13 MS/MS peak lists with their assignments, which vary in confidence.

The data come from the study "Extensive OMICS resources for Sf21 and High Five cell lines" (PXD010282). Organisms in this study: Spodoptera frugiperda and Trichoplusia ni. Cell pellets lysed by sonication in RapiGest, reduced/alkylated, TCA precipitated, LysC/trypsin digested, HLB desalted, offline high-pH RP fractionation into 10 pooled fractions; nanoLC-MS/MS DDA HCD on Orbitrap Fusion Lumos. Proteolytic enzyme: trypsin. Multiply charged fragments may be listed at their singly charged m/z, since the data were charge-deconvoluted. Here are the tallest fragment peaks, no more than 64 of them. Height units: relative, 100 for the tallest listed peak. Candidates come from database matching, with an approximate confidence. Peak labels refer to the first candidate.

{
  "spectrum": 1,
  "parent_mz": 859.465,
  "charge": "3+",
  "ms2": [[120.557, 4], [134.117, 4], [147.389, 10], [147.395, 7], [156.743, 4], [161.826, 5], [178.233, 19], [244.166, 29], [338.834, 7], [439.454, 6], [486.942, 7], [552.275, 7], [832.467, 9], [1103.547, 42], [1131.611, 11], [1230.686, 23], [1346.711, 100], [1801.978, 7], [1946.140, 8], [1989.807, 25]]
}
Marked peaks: y2+ +PK at 244.166, y12+ at 1346.711, b8+ at 832.467, b11+ +LEG at 1131.611, b12+ +V at 1230.686
Proposed peptide: LPAHVVNTLEGVPPSQVIQTHDPK, 60%; or something else, 40%

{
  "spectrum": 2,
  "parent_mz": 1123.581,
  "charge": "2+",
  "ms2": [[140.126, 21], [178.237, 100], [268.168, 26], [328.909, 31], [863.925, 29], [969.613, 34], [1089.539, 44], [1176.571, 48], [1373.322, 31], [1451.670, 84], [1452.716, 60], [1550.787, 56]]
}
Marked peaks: y11+ at 1089.539, y12+ +S at 1176.571, y15+ +VFQ at 1550.787, int PGI at 268.168
Proposed peptide: ILDSPGIVFQSGPESDSSVALK, 60%; or something else, 40%

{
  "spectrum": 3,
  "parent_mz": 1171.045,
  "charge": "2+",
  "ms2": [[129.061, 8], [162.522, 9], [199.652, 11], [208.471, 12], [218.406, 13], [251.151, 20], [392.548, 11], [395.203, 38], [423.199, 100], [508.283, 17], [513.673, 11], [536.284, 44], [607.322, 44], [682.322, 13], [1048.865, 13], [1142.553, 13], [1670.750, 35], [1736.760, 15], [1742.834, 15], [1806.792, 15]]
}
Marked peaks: y19++ at 1142.553, b4+ at 423.199, b5+ +I at 536.284, b6+ +A at 607.322, a4+ at 395.203, int LH at 251.151
Proposed peptide: GDLHIAPFTDDALFM(+15.99)EQYNK, 60%; or something else, 40%

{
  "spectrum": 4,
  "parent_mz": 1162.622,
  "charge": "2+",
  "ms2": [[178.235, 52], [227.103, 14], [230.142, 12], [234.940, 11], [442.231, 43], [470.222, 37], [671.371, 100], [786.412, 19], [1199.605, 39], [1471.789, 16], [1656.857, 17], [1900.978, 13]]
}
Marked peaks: y6+ at 671.371, y7+ +D at 786.412, y11+ at 1199.605, y16+ at 1656.857, int PE at 227.103, int PESGV at 470.222
Proposed peptide: VVPESGVSVASIATQIDPIENAK, 60%; or something else, 40%

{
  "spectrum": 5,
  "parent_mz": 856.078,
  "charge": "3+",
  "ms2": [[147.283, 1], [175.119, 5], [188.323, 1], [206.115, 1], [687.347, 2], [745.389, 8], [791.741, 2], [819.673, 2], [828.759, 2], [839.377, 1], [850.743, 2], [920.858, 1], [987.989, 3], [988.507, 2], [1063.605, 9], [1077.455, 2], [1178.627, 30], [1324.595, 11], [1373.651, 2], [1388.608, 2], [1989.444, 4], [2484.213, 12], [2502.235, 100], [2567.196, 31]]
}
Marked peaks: y1+ +R at 175.119, y9+ at 1063.605, y10+ +D at 1178.627, y13++ +VPD at 745.389, b9+ at 1077.455, b12+ +VPD at 1388.608, y12-NH3++ at 687.347, b12-CH4SO+ at 1324.595
Proposed peptide: ERDTM(+15.99)GELEVPDDRLYGAQTVR, 60%; or something else, 40%

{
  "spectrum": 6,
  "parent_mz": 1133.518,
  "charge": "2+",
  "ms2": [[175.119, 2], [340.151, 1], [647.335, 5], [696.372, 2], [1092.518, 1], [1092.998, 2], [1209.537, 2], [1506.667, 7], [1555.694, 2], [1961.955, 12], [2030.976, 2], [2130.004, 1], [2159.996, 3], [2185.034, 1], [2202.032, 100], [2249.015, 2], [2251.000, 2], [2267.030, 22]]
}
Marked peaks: y1+ +R at 175.119, y5+ at 647.335, y10+ at 1209.537, y13+ +PAE at 1506.667, y17+ at 1961.955, b3-CH4SO+ at 340.151, b6-CH4SO+ at 696.372, b14-CH4SO+ at 1555.694
Proposed peptide: (+42.01)-M(+15.99)DVLSRPAEEFGNDETLER, 90%
Calculated monoisotopic mass: 2265.0219 Da | Bonds covered: 5 of 18

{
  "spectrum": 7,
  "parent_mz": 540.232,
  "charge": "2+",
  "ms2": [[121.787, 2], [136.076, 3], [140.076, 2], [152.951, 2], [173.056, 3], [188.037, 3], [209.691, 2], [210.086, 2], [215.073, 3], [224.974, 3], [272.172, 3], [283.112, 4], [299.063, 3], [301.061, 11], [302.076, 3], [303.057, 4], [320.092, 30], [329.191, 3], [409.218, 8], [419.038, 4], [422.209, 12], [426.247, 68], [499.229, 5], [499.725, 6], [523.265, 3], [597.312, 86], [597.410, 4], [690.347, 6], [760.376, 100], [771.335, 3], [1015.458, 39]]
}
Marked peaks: y2+ +PR at 272.172, y3+ +G at 329.191, y4+ +P at 426.247, y6+ +GN at 597.312, y7+ +Y at 760.376, b2+ +DG at 173.056, b3+ +M(+15.99) at 320.092, y4-NH3+ at 409.218, y5-NH3+ at 523.265, immonium Y at 136.076
Proposed peptide: DGM(+15.99)YGNPGPR, 99%
Calculated monoisotopic mass: 1078.4502 Da | Bonds covered: 6 of 9

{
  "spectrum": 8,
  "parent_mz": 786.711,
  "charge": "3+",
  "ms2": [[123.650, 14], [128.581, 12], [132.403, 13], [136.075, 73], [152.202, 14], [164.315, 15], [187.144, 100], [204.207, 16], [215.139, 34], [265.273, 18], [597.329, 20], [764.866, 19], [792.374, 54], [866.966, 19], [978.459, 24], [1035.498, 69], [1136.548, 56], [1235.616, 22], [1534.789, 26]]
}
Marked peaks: y7+ at 792.374, y9+ +SV at 978.459, y10+ +G at 1035.498, y11+ +T at 1136.548, y12+ +V at 1235.616, b2+ +TI at 215.139, b6-H2O+ at 597.329, a2+ at 187.144, immonium Y at 136.075
Proposed peptide: TIIDTAEESYVTGSVDDSITNK, 90%
Calculated monoisotopic mass: 2357.1122 Da | Bonds covered: 6 of 21

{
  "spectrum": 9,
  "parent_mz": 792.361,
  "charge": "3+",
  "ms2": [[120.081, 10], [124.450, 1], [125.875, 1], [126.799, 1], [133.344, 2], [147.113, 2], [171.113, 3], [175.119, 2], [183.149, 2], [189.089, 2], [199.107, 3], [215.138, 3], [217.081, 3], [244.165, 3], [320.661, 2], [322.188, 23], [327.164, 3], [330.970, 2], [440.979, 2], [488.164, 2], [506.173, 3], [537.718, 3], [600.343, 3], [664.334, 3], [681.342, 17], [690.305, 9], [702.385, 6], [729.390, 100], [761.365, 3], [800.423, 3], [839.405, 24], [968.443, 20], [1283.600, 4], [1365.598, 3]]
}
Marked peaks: y1+ +R at 175.119, y2+ +F at 322.188, y5+ +PFD at 681.342, y7+ +GT at 839.405, y8+ +E at 968.443, y11+ +TDV at 1283.600, b2+ +TD at 217.081, b5+ +SDS at 506.173, b5-H2O+ at 488.164, a2+ at 189.089, int PT-CO at 171.113, int PT at 199.107, int PTGA at 327.164, immonium F at 120.081
Proposed peptide: TDSDSIPTGAFTDVEGTPFDFR, 90%
Calculated monoisotopic mass: 2374.0601 Da | Bonds covered: 8 of 21

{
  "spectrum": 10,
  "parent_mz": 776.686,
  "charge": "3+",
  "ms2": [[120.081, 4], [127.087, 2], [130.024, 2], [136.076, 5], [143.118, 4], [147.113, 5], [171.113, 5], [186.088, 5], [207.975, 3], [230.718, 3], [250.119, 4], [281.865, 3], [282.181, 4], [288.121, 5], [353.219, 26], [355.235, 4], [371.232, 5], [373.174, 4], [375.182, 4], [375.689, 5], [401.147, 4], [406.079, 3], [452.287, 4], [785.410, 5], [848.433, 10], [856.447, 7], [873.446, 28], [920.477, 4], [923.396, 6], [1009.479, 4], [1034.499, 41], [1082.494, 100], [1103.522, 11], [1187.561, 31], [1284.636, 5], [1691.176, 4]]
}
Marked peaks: y1+ +K at 147.113, y7+ at 785.410, y8+ +A at 856.447, y12+ at 1284.636, b2+ +AN at 186.088, b20-H2O++ at 1082.494, immonium Y at 136.076
Proposed peptide: ANNYYSTTEEEAVAHMAAVEK, 90%
Calculated monoisotopic mass: 2327.0376 Da | Bonds covered: 5 of 20

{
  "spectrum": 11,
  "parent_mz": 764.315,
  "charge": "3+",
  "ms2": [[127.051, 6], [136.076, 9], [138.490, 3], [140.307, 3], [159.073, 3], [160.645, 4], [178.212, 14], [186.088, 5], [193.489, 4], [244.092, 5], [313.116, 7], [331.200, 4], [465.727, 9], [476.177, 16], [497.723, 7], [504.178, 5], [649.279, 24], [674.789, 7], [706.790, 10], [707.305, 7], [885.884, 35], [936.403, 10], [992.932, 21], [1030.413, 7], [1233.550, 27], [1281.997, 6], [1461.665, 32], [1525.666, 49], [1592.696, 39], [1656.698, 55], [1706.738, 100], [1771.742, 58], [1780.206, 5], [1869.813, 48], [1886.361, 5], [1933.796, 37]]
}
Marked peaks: y7++ at 497.723, y10++ +TSD at 649.279, y11++ +D at 706.790, y12+ +L at 1525.666, y13+ +M at 1656.698, y14++ +N at 885.884, y15+ +Y at 1933.796, b3+ +GDA at 244.092, y7-CH4SO++ at 465.727, y10-CH4SO+ at 1233.550, y11-CH4SO++ at 674.789, y12-CH4SO+ at 1461.665, y13-CH4SO+ at 1592.696, y14-CH4SO+ at 1706.738, y15-CH4SO+ at 1869.813, b5-NH3+ at 504.178, immonium Y at 136.076
Proposed peptide: GDANYNMLDTSDVC(+57.02)C(+57.02)M(+15.99)RPR, 90%
Calculated monoisotopic mass: 2289.9235 Da | Bonds covered: 8 of 18

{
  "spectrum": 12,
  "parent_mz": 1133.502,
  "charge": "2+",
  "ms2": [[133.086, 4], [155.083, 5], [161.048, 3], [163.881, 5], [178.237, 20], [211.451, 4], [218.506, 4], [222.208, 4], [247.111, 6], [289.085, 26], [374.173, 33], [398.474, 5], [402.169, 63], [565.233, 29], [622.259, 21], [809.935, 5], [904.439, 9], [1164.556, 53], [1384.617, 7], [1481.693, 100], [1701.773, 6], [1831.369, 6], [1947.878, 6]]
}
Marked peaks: y8+ at 904.439, y10+ +PY at 1164.556, y13+ +PGY at 1481.693, y15+ +GY at 1701.773, b2+ +(+42.01)-MD at 289.085, b3+ +I at 402.169, b4+ +Y at 565.233, b5+ +G at 622.259, a3+ at 374.173, int PG at 155.083
Proposed peptide: (+42.01)-MDIYGYPGYPYNQSDELAK, 90%
Calculated monoisotopic mass: 2264.9936 Da | Bonds covered: 7 of 18

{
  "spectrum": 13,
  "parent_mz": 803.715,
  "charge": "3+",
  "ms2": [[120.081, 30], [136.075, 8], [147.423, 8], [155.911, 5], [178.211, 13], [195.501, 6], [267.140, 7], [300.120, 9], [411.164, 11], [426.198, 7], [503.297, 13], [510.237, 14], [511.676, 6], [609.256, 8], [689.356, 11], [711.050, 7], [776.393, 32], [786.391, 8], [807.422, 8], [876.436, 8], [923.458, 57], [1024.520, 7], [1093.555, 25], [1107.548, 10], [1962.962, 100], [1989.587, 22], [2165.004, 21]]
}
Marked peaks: y4+ at 503.297, y6+ +AD at 689.356, y7+ +S at 776.393, y8+ +F at 923.458, y10+ +AV at 1093.555, y18+ at 1962.962, y20+ +SD at 2165.004, b11++ at 609.256, int PSD at 300.120, immonium F at 120.081
Proposed peptide: FPSDPDDRSEAVAVFSADTLNR, 90%
Calculated monoisotopic mass: 2408.1244 Da | Bonds covered: 8 of 21